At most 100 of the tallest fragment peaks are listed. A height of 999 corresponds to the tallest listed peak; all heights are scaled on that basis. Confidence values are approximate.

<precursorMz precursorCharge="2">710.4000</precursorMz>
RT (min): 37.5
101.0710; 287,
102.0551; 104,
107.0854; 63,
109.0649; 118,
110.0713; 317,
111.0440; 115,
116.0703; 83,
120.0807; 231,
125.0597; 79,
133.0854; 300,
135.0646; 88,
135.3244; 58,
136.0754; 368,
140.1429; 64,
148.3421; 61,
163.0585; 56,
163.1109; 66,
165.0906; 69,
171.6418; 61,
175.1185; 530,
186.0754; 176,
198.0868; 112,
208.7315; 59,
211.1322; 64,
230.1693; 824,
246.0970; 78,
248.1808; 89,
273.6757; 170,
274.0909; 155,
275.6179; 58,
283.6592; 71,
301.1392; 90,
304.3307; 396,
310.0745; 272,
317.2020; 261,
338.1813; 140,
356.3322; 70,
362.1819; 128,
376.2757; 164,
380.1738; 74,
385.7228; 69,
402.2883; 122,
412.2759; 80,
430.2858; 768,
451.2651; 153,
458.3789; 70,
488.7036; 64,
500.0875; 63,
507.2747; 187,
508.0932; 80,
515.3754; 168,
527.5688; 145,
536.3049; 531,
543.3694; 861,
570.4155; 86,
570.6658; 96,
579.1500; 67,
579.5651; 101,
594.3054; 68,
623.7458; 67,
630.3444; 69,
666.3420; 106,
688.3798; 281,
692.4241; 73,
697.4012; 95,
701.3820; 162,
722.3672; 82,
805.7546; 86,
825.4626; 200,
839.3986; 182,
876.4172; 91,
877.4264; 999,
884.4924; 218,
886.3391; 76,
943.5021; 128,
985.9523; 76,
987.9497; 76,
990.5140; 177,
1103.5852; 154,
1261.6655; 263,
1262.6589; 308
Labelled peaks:
376.2757  y1 +K[TMT6plex]
536.3049  y2 +C[Carbamidomethyl]
877.4264  y5 +PED
990.5140  y6 +L
1103.5852  y7 +L
317.2020  b1 +[TMT6plex]-S
430.2858  b2 +L
543.3694  b3 +L
884.4924  b6 +PED
412.2759  b2-18
402.2883  a2
515.3754  a3
102.0551  E immonium
230.1693  cleaved tag
Best match: [TMT6plex]-SLLPEDC[Carbamidomethyl]K[TMT6plex] - 95%
Mods: a TMT 6/10/11-plex tag on the N-terminus, carbamidomethylation on C7 and a TMT 6/10/11-plex tag on K8
Elemental formula: C56[13C]8H108N12[15N]2O19S
Monoisotopic mass: 1418.7845 Da
Error: +0.7 ppm
Matched intensity: 38%
Cleavages seen: 5 of 7
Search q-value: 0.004
Organism: Homo sapiens
Measured neutral mass: 1418.785 Da
Termini: one end was not made by the enzyme

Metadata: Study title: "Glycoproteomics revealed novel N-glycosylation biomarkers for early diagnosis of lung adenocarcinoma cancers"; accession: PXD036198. The origin of the sample is Homo sapiens. The study asked whether plasma protein N-glycosylation sites can serve as biomarkers for early diagnosis of lung adenocarcinoma. Plasma from stage I lung adenocarcinoma patients and healthy controls was TMT-labelled, enriched for N-glycopeptides and analysed by LC-MS/MS. Only a few fraction runs of one multiplexed set are deposited here. The enzyme used for digestion was trypsin. Spectra were acquired by HCD fragmentation; the instrument was Q Exactive HF.